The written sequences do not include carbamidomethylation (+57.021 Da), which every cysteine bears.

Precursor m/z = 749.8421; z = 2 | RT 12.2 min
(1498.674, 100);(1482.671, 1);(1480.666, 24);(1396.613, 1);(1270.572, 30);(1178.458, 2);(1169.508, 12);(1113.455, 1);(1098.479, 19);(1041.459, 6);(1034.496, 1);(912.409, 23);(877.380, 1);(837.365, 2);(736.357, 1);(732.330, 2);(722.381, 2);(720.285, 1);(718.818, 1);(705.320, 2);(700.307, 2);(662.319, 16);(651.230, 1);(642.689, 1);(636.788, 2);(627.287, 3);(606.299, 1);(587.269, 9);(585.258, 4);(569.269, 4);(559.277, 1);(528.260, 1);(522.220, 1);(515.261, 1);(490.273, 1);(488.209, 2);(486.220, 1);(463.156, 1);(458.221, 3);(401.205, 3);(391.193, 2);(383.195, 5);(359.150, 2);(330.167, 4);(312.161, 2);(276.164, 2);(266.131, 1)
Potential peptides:
- VETAGEYSGDVDTR	0.99
PTMs: none | Monoisotopic mass: 1497.6583 Da | Precursor mass error: +7.5 ppm | Cleavages seen: 9 of 13 | Precursor neutral mass: 1497.670 Da | Stretches of unproven order: Y7-S8, G9-V11, T13-R14
Matched peaks:
(1498.674, 100) = precursor;(1482.671, 1) = none;(1480.666, 24) = none;(1396.613, 1) = none;(1270.572, 30) = y12;(1178.458, 2) = none;(1169.508, 12) = y11;(1113.455, 1) = none;(1098.479, 19) = y10;(1041.459, 6) = y9;(1034.496, 1) = none;(912.409, 23) = y8;(877.380, 1) = none;(837.365, 2) = b8;(736.357, 1) = none;(732.330, 2) = b7-H2O;(722.381, 2) = none;(720.285, 1) = none;(718.818, 1) = none;(705.320, 2) = none;(700.307, 2) = y13^2;(662.319, 16) = y6;(651.230, 1) = none;(642.689, 1) = none;(636.788, 2) = none;(627.287, 3) = none;(606.299, 1) = none;(587.269, 9) = b6;(585.258, 4) = y11^2;(569.269, 4) = none;(559.277, 1) = a6;(528.260, 1) = none;(522.220, 1) = none;(515.261, 1) = none;(490.273, 1) = none;(488.209, 2) = none;(486.220, 1) = none;(463.156, 1) = none;(458.221, 3) = b5;(401.205, 3) = b4;(391.193, 2) = y3;(383.195, 5) = b4-H2O;(359.150, 2) = none;(330.167, 4) = b3;(312.161, 2) = b3-H2O;(276.164, 2) = y2;(266.131, 1) = none

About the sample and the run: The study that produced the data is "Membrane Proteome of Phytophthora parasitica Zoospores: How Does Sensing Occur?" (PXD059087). Sample organism: Phytophthora nicotianae. Experimental condition: material: zoospore flagella membrane fraction; time: zoospore stage; medium: V8 liquid medium, then 2% water agar for 7 days, zoospores released in water; extract: membrane-enriched (Mem-PER), SDS-PAGE gel band in-gel tryptic digest. Digestion enzyme: trypsin. Instrument used: timsTOF Pro.